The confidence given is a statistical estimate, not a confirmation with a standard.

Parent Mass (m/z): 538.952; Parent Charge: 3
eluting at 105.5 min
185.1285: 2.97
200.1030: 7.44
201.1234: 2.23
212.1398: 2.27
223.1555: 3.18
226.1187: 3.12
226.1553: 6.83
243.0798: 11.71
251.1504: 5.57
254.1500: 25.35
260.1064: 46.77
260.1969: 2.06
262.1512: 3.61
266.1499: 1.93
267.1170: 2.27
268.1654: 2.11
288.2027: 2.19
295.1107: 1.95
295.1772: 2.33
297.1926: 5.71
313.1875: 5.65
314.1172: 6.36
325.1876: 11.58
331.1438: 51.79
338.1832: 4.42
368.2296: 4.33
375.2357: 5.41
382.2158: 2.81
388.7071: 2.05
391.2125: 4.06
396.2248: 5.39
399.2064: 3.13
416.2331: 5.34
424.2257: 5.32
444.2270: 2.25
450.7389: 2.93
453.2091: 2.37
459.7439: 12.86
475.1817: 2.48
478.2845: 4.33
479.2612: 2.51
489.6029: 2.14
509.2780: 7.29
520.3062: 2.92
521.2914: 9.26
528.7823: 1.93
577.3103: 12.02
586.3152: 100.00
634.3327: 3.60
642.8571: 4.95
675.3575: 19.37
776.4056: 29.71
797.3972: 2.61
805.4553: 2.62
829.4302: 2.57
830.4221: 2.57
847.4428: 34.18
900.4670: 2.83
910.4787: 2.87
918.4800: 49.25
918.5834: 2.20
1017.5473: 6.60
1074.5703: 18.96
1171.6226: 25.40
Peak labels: 262.1512: y2 +SR, 375.2357: y3 +I, 675.3575: y5 +HY, 338.1832: y5²⁺, 776.4056: y6 +T, 388.7071: y6²⁺, 847.4428: y7 +A, 424.2257: y7²⁺, 918.4800: y8 +A, 459.7439: y8²⁺, 1017.5473: y9 +V, 509.2780: y9²⁺, 1074.5703: y10 +G, 1171.6226: y11 +P, 586.3152: y11²⁺, 642.8571: y12²⁺ +I, 260.1064: b2 +MQ, 331.1438: b3 +A, 444.2270: b4 +I, 829.4302: y7-H2O, 830.4221: y7-NH3, 900.4670: y8-H2O, 450.7389: y8-H2O²⁺, 528.7823: y10-H2O²⁺, 577.3103: y11-H2O²⁺, 243.0798: b2-NH3, 314.1172: b3-NH3, 416.2331: a4, 185.1285: AI internal, 200.1030: QA internal, 201.1234: IS internal, 254.1500: PGV internal, 268.1654: IPG internal, 313.1875: QAI internal, 325.1876: PGVA internal, 396.2248: PGVAA internal
Call: MQAIPGVAATHYISR - very strong, 99%
Modified residues: none | Molecular formula: C71H115N21O20S | Calculated monoisotopic mass: 1613.8348 Da | Share of listed intensity explained: 85% | Bonds covered: 11 of 14 | Protein match: Cell division protein FtsX (CT0315, Q8KFL1) | Residues: 72-86 | Protein's organism: Chlorobaculum tepidum

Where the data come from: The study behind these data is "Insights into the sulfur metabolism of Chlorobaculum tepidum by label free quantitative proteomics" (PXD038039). Source organism: Chlorobaculum tepidum TLS. Lysis in S-TRAP buffer, TCEP/IAA, S-TRAP digestion, C18 desalting; nanoLC (C18, 45 min gradient for globules, 180 min for cells) on Orbitrap Fusion Lumos, DDA, HCD. Sample details: material: whole cell lysate; time: 40 hours post incubation. The digestion used trypsin. The peptide ions were fragmented by HCD.